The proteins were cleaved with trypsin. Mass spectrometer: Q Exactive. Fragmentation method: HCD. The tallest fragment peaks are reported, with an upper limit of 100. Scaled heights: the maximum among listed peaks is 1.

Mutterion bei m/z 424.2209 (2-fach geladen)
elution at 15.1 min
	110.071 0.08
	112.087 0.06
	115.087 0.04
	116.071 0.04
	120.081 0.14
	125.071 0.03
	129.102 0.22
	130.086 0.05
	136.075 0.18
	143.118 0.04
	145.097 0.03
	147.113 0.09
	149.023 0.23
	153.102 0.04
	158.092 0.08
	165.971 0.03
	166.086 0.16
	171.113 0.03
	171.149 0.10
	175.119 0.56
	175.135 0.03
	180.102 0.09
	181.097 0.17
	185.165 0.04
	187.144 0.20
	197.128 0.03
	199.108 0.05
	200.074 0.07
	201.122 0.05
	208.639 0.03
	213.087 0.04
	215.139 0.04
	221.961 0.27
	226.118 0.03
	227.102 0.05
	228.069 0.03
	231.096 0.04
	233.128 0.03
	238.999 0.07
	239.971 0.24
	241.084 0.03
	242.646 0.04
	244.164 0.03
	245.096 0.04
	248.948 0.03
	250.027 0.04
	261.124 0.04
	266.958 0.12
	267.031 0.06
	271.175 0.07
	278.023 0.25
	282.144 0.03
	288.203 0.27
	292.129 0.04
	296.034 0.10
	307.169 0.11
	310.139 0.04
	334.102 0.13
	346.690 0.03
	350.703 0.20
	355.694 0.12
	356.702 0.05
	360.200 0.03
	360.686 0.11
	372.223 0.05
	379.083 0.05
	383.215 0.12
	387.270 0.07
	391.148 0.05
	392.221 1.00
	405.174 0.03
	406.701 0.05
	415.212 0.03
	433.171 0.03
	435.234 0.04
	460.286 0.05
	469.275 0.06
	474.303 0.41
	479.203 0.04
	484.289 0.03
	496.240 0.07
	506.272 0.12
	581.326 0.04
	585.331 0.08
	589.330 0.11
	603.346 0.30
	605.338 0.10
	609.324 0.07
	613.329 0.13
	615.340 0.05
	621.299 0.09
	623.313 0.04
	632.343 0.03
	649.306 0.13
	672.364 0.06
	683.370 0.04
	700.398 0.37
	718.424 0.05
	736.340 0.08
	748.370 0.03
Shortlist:
1. M(+15.99)PESVLR 99%
Formula: C35H62N10O12S | Calculated monoisotopic mass: 846.4269 Da | Precursor mass error: +0.4 ppm | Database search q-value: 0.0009 | Measured neutral mass: 846.427 Da | Order not shown by the fragments: none
Fragment assignments: 175.119 (y(1)) | 288.203 (y(2)) | 387.270 (y(3)) | 474.303 (y(4)) | 603.346 (y(5)) | 700.398 (y(6)) | 350.703 (y(6)(2+)) | 245.096 (b(2)) | 158.092 (y(1)-NH3) | 271.175 (y(2)-NH3) | 585.331 (y(5)-H2O) | 683.370 (y(6)-NH3) | 181.097 (b(2)-CH4SO) | 310.139 (b(3)-CH4SO) | 496.240 (b(5)-CH4SO) | 609.324 (b(6)-CH4SO) | 392.221 (precursor-CH4SO(2+)) | 415.212 (precursor-H2O(2+)) | 112.087 (immonium R-NH3)